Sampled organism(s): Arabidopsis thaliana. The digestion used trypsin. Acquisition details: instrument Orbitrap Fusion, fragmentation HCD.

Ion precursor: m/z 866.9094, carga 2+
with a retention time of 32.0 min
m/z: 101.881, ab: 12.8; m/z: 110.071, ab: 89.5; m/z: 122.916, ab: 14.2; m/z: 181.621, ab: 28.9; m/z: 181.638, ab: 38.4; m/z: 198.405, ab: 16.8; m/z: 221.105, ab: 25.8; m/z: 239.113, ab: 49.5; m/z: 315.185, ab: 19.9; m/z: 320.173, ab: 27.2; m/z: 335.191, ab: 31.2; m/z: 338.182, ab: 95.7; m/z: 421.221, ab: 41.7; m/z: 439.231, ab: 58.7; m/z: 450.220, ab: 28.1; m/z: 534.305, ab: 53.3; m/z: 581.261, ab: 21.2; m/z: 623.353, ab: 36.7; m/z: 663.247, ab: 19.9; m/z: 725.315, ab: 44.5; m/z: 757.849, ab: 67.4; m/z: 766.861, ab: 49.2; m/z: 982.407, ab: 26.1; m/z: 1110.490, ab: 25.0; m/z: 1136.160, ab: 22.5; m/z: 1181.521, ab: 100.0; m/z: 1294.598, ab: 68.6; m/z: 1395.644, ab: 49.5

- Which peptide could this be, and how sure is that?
  SLHTIAQEQGSMDSTK (confident, 99%)

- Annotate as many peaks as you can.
  335.19 is y3 +STK, 450.22 is y4 +D, 581.26 is y5 +M, 725.32 is y7 +GS, 982.41 is y9 +EQ, 1181.52 is y11 +AQ, 1294.60 is y12 +I, 1395.64 is y13 +T, 766.86 is y14++ +H, 338.18 is b3 +SLH, 439.23 is b4 +T, 623.35 is b6 +IA, 757.85 is y14-H2O++, 320.17 is b3-H2O, 421.22 is b4-H2O, 534.31 is b5-H2O, 221.11 is int. HT-H2O, 239.11 is int. HT, 110.07 is imm. H